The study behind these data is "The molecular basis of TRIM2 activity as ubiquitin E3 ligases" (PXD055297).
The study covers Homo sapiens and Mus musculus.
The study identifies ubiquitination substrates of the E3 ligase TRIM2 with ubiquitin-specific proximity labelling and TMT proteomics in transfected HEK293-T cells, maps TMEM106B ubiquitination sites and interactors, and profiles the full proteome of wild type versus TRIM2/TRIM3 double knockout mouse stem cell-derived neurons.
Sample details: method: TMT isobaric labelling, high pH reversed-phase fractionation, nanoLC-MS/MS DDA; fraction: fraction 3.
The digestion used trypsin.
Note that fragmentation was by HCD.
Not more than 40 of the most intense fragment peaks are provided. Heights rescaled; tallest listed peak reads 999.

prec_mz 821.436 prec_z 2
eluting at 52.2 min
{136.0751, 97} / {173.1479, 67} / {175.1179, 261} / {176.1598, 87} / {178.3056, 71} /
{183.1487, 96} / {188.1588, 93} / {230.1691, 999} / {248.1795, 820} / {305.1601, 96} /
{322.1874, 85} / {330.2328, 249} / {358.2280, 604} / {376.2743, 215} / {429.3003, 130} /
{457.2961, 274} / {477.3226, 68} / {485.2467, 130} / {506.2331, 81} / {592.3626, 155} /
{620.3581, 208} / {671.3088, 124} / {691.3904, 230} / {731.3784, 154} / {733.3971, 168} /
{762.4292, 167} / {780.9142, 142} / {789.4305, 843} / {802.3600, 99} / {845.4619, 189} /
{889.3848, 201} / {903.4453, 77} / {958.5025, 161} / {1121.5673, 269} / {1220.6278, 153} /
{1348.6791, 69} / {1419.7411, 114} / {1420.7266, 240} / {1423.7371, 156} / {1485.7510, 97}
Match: (tmt)-QVYAAM(ox)PINSFR [almost certain, 99%]
Mods: a TMT 6/10/11-plex tag on the N-terminus and oxidation on M6; Calculated mass: 1640.8548 Da; Explained intensity: 59%; Bond coverage: 8 of 11; Neutral mass: 1640.857 Da; Order not fixed by the main ion series: P7-S10
Marked peaks: 175.1179 is y1, 322.1874 is y2, 733.3971 is y6, 358.2280 is b1, 457.2961 is b2, 620.3581 is b3, 691.3904 is b4, 762.4292 is b5, 305.1601 is y2-NH3, 506.2331 is y4-NH3, 958.5025 is y9-CH4SO, 1121.5673 is y10-CH4SO, 330.2328 is a1, 429.3003 is a2, 592.3626 is a3, 789.4305 is precursor-CH4SO^2+, 136.0751 is imm. Y, 230.1691 is whole tag